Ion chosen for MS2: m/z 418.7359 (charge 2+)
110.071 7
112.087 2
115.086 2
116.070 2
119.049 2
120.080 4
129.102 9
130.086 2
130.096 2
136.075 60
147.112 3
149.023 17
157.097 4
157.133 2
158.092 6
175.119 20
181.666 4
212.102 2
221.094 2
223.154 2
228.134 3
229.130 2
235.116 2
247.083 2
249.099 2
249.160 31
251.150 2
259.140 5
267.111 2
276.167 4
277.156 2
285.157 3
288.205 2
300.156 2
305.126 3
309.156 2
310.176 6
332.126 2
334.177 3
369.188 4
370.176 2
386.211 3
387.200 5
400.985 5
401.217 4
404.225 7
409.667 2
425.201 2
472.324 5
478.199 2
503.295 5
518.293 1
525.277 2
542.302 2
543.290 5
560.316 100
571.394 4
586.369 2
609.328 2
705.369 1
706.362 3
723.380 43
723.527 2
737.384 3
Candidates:
1. LYGVQTR | 0.99
Modifications: none; Elemental formula: C37H61N11O11; Calculated mass: 835.4552 Da; Backbone bonds with an ion: 6 of 6; Stretches of unproven order: none
Ion assignments: 175.12 y1 +R | 276.17 y2 +T | 404.23 y3 +Q | 503.30 y4 +V | 560.32 y5 +G | 723.38 y6 +Y | 277.16 b2 +LY | 334.18 b3 +G | 158.09 y1-NH3 | 386.21 y3-H2O | 387.20 y3-NH3 | 542.30 y5-H2O | 705.37 y6-H2O | 543.29 b5-H2O | 249.16 a2 | 129.10 GV-CO internal | 157.10 GV internal | 221.09 YG internal | 228.13 VQ internal | 285.16 GVQ internal | 112.09 imm. R-NH3 | 136.08 imm. Y

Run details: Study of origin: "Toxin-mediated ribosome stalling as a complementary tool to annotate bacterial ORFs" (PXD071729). Sample species: Mycobacterium tuberculosis H37Rv. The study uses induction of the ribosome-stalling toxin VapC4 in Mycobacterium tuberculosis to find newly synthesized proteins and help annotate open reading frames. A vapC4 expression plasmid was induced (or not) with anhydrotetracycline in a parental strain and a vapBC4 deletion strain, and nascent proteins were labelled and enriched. Enzymatic digestion was performed using trypsin. What were the spectra measured on? Orbitrap Eclipse.